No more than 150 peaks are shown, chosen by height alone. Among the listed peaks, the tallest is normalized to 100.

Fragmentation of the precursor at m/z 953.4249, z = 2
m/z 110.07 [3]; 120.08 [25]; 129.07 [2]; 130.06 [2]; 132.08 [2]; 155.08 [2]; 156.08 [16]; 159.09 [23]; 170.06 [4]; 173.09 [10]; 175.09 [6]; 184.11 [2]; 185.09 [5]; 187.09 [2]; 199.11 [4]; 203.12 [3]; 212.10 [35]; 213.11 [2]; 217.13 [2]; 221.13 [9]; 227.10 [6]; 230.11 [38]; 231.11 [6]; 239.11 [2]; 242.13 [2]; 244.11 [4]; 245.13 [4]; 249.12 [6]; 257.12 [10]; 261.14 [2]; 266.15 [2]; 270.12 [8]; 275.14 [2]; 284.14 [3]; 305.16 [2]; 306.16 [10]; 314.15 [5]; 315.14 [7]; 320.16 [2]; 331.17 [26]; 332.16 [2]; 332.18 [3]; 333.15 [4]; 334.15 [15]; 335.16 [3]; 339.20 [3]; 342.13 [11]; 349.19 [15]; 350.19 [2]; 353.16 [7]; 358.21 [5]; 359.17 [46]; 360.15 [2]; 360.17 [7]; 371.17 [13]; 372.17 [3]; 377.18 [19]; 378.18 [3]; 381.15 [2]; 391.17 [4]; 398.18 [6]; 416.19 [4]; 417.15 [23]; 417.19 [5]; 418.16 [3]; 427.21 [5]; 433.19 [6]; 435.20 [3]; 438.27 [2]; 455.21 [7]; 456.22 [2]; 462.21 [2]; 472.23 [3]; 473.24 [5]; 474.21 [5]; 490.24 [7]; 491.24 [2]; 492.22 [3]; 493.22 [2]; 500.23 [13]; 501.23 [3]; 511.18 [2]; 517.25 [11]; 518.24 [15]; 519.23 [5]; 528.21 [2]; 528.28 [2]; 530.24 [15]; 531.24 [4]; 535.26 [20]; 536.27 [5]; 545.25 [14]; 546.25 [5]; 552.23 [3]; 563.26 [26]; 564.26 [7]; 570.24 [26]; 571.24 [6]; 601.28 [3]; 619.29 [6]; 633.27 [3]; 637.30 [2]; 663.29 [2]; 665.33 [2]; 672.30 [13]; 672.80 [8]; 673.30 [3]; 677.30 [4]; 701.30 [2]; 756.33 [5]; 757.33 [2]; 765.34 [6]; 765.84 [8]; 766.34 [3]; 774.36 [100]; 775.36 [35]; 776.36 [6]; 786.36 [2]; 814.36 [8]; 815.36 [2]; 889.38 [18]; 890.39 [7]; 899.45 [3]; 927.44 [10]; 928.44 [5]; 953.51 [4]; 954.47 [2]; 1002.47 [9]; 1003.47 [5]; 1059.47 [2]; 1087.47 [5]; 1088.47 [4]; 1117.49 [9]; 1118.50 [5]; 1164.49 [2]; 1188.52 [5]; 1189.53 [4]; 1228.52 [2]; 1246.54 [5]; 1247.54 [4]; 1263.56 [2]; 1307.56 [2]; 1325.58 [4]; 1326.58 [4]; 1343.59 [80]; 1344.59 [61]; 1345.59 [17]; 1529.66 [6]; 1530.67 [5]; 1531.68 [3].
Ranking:
1. GATFWPEDIDPFLC(cam)TH (confidence 99%)
PTMs: carbamidomethylation on C14
Calculated mass: 1904.8403 Da
Share of listed intensity explained: 77%
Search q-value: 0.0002
Protein match: Acidic mammalian chitinase-like (LOC116305530, A0A6P8IZG9)
Observed mass: 1904.835 Da
Termini: one end was not made by the enzyme
Order taken from the database: G1-A2
Fragment matches: 156.08 -> y1; 257.12 -> y2; 417.15 -> y3; 530.24 -> y4; 677.30 -> y5; 774.36 -> y6; 889.38 -> y7; 1002.47 -> y8; 1117.49 -> y9; 1246.54 -> y10; 1343.59 -> y11; 672.30 -> y11++; 1529.66 -> y12; 765.34 -> y12++; 129.07 -> b2; 230.11 -> b3; 377.18 -> b4; 563.26 -> b5; 239.11 -> y2-H2O; 1228.52 -> y10-H2O; 1325.58 -> y11-H2O; 663.29 -> y11-H2O++; 756.33 -> y12-H2O++; 212.10 -> b3-H2O; 359.17 -> b4-H2O; 545.25 -> b5-H2O; 349.19 -> a4; 535.26 -> a5; 155.08 -> int(AT-H2O); 173.09 -> int(AT); 199.11 -> int(PE-CO); 217.13 -> int(PF-CO); 221.13 -> int(TF-CO); 227.10 -> int(PE); 231.11 -> int(TF-H2O); 245.13 -> int(PF); 249.12 -> int(TF); 284.14 -> int(WP); 306.16 -> int(FW-CO); 320.16 -> int(ATF); 334.15 -> int(FW); 342.13 -> int(PED); 358.21 -> int(PFL); 360.15 -> int(DPF); 417.19 -> int(TFW-H2O); 435.20 -> int(TFW); 455.21 -> int(PEDI); 473.24 -> int(IDPF); 518.24 -> int(PFLC(cam)); 528.21 -> int(WPED); 570.24 -> int(PEDID); 619.29 -> int(PFLC(cam)T); 110.07 -> imm H; 120.08 -> imm F; 159.09 -> imm W; 213.11 -> b3-H2O 13C; 335.16 -> int(FW) 13C; 350.19 -> a4 13C; 360.17 -> b4-H2O 13C; 378.18 -> b4 13C; 418.16 -> y3 13C; 456.22 -> int(PEDI) 13C; 531.24 -> y4 13C; 536.27 -> a5 13C; 546.25 -> b5-H2O 13C; 564.26 -> b5 13C; 571.24 -> int(PEDID) 13C; 672.80 -> y11++ 13C; 673.30 -> y11++ 13C2; 765.84 -> y12++ 13C; 766.34 -> y12++ 13C2; 775.36 -> y6 13C; 776.36 -> y6 13C2; 890.39 -> y7 13C; 1003.47 -> y8 13C; 1118.50 -> y9 13C; 1247.54 -> y10 13C; 1326.58 -> y11-H2O 13C; 1344.59 -> y11 13C; 1345.59 -> y11 13C2; 1530.67 -> y12 13C; 1531.68 -> y12 13C2

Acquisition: Organism of origin: Actinia fragacea. Peptides were generated by digestion with trypsin. Instrument = Q Exactive HF.